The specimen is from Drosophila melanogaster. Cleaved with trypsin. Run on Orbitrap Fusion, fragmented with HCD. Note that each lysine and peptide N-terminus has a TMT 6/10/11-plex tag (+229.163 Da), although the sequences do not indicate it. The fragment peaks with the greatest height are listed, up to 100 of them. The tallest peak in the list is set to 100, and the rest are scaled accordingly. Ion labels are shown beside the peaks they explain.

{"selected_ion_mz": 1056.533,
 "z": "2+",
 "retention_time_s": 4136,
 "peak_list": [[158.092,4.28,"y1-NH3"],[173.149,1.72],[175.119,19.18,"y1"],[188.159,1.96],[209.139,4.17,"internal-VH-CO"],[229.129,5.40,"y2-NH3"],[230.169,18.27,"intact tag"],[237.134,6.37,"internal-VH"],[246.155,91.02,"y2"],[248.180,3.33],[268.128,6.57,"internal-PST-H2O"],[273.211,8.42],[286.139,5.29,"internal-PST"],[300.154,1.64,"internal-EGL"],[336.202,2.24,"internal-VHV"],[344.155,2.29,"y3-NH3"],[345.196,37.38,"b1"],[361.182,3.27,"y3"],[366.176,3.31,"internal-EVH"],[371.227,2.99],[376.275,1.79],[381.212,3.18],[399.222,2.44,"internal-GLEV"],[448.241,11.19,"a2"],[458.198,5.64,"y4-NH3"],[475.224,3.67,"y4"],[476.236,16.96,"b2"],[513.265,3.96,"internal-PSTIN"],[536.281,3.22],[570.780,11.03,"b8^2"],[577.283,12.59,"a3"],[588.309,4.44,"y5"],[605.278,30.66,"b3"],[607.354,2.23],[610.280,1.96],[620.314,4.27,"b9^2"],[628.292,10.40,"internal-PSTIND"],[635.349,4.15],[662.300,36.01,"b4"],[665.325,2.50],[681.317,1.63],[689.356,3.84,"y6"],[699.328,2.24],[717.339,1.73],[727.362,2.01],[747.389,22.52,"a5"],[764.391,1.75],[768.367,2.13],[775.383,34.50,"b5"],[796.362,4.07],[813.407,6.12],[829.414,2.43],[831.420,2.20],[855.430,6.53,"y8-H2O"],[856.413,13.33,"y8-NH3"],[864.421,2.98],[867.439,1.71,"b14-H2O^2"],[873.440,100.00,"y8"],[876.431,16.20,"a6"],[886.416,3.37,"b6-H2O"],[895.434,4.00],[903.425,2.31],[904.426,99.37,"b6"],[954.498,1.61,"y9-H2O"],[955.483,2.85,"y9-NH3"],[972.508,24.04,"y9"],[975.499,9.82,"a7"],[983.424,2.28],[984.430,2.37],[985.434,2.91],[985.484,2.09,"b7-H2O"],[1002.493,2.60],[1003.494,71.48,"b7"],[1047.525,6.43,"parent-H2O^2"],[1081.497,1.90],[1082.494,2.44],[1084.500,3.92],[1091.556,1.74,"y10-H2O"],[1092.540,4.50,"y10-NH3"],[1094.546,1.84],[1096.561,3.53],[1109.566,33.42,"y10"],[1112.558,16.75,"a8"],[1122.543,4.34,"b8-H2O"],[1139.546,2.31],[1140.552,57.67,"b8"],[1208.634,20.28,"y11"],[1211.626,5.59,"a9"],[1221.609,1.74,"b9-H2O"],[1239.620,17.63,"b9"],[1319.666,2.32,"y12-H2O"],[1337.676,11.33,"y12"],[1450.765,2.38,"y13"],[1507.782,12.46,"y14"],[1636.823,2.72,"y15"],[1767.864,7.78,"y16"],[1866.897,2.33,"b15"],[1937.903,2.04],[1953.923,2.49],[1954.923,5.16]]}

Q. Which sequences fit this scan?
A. DMEGLEVHVPSTINDAR [99%]

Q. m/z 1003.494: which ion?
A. The peak at m/z 1003.494 is assigned to b7, which represents the first 7 residues (DMEGLEV), charge 1+.